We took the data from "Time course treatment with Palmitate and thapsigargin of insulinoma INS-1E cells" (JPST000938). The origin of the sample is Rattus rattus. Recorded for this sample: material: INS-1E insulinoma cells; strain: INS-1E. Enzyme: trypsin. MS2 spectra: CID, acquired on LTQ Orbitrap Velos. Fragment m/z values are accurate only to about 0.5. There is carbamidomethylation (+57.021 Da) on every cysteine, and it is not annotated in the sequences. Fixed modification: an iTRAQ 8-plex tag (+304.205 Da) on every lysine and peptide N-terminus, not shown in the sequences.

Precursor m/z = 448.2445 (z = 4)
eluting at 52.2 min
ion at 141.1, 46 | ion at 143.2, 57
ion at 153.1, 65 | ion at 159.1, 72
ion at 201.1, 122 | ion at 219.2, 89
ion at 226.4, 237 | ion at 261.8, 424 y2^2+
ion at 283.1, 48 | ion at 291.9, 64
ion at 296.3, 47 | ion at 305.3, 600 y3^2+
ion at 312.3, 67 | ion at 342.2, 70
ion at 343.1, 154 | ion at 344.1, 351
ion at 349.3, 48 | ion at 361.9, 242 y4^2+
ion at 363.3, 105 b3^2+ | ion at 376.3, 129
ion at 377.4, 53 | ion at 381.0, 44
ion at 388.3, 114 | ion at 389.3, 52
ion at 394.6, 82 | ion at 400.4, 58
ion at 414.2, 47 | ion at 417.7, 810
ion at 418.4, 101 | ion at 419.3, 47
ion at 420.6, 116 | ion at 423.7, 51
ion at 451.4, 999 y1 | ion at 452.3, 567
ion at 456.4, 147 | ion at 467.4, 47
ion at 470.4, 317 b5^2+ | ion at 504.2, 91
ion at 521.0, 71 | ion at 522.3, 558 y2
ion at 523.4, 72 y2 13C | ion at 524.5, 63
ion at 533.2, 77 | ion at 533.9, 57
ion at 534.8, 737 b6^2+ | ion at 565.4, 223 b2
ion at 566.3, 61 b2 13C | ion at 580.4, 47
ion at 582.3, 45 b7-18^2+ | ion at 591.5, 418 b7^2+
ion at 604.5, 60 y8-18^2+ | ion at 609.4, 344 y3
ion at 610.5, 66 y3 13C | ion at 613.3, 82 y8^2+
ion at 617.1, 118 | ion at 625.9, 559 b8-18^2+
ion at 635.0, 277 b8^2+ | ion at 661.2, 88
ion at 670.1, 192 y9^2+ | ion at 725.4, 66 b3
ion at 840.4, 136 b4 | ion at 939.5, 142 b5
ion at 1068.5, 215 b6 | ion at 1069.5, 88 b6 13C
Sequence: M(+15.99)ICDVEISAK
Estimated probability: 99%
Molecular formula: C62[13C]14H132N18[15N]2O24S2
Calculated monoisotopic mass: 1788.9575 Da
Precursor mass error: -4.8 ppm
Matched intensity: 60%
Bonds covered: 9 of 9